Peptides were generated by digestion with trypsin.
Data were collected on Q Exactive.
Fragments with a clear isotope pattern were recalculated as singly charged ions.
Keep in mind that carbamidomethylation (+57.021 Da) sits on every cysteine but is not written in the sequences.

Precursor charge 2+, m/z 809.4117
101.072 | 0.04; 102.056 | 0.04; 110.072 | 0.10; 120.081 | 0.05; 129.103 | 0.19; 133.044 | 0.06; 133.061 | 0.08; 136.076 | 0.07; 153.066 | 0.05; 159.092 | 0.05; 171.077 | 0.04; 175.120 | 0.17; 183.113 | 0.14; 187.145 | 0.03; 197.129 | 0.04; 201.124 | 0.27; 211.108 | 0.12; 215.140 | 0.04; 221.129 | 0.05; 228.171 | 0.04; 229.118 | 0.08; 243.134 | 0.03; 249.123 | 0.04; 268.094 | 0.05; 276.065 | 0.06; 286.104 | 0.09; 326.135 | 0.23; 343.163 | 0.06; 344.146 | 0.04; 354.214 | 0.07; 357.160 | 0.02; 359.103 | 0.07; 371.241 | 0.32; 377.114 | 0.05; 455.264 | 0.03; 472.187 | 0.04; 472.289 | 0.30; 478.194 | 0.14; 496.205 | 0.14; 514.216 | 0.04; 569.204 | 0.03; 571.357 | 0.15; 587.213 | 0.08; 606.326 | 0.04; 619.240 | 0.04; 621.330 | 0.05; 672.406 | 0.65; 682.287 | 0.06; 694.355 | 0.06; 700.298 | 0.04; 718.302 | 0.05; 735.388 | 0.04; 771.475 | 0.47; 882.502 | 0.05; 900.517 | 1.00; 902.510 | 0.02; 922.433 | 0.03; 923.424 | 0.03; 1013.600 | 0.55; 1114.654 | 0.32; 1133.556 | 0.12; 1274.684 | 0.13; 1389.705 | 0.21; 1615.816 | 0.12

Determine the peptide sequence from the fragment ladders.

A precursor at m/z 809.4117 with charge 2+ means a neutral mass of 1616.809 Da.

y series (read from the C-terminus; start 19.018, water plus a proton):
y1 175.120: +156.102 = R
y3 371.241: +196.121 = possibly P + V
y4 472.289: +101.048 = T
y5 571.357: +99.068 = V
y6 672.406: +101.049 = T
y7 771.475: +99.069 = V
y8 900.517: +129.042 = E
y9 1013.600: +113.083 = L/I
y10 1114.654: +101.054 = T
y11 1274.684: +160.030 = C(+57.02)
y12 1389.705: +115.021 = D
Difference between MH+ and the last y ion: 228.11 = possibly D + L/I, or E + V, or M + P

b series, read from the N-terminus, starting from a proton (1.007):
b2 229.118: +228.111 = possibly D + L/I, or E + V, or M + P
b3 344.146: +115.028 = D
b? 718.302: +374.156 = a gap that this step does not resolve

The steps fix <228.111>DCTLEVTVT<196.121>R, where a mass stands for residues that they leave open. Leu and Ile weigh the same, so both are written L.

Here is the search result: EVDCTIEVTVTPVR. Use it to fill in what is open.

The gap of 228.111 is EV, calculated 228.111.
The gap of 196.121 is PV, calculated 196.121.
Peptide mass: 1616.808 Da (calculated).

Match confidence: near certain, 99%
Matched peaks: 102.056 is a1, 133.044 is imm(C(cam)), 175.120 is y1, 187.145 is int TI-CO, 197.129 is int PV, 201.124 is a2, 211.108 is b2-H2O, 215.140 is int TI, 229.118 is b2, 243.134 is int IE, 276.065 is int DC, 326.135 is b3-H2O, 344.146 is b3, 354.214 is y3-NH3, 359.103 is int DCT-H2O, 371.241 is y3, 377.114 is int DCT, 455.264 is y4-NH3, 472.289 is y4, 571.357 is y5, 587.213 is b5-H2O, 672.406 is y6, 700.298 is b6-H2O, 718.302 is b6, 771.475 is y7, 882.502 is y8-H2O, 900.517 is y8, 1013.600 is y9, 1114.654 is y10, 1274.684 is y11, 1389.705 is y12